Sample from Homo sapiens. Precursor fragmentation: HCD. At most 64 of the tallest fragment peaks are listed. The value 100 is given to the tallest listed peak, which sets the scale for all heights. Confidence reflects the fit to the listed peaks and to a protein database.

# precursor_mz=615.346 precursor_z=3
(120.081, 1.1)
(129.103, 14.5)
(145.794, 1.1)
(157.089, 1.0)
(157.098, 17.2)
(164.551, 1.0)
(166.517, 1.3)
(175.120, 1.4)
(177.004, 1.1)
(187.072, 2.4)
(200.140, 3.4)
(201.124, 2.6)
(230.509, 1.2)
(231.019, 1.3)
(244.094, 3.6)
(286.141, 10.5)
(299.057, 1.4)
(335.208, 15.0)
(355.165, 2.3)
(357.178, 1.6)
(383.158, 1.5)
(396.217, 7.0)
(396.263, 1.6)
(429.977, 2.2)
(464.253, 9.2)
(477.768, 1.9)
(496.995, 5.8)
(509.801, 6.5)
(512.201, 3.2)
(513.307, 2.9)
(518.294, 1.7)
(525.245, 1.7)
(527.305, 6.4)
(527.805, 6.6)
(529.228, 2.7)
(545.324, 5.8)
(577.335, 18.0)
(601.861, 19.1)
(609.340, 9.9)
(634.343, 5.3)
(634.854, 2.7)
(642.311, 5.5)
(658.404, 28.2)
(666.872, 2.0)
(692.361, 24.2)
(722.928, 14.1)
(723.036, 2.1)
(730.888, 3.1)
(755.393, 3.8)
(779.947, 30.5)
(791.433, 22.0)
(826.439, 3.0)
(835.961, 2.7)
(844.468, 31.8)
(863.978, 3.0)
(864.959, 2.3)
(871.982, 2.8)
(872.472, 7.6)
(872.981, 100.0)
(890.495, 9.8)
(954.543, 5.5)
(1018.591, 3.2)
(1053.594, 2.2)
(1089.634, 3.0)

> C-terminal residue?
M = methionine.

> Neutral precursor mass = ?
Take the m/z, subtract 1.00728, multiply what remains by 3, and you get 1843.016 Da.

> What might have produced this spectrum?
1. VGENEIIAKKLKIEQ(+0.98)M (very high, 99%)

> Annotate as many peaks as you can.
ion	m/z
y7	890.495
y8	1018.591
y8++	509.801
y9	1089.634
y9++	545.324
y10++	601.861
y11++	658.404
y12++	722.928
y13++	779.947
y14++	844.468
y15++	872.981
b2	157.098
b3	286.141
b5	529.228
b6	642.311
b7	755.393
b8	826.439
b9	954.543
b9++	477.768
y14-NH3++	835.961
y15-H2O++	863.978
b4-NH3	383.158
b5-NH3	512.201
a2	129.103
p-H2O+++	609.340
int. GE	187.072
int. AK	200.140
int. EN	244.094
int. NEI	357.178

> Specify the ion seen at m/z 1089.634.
Identity of m/z 1089.634: y9 - the last 9 residues (AKKLKIEQM), charge 1+.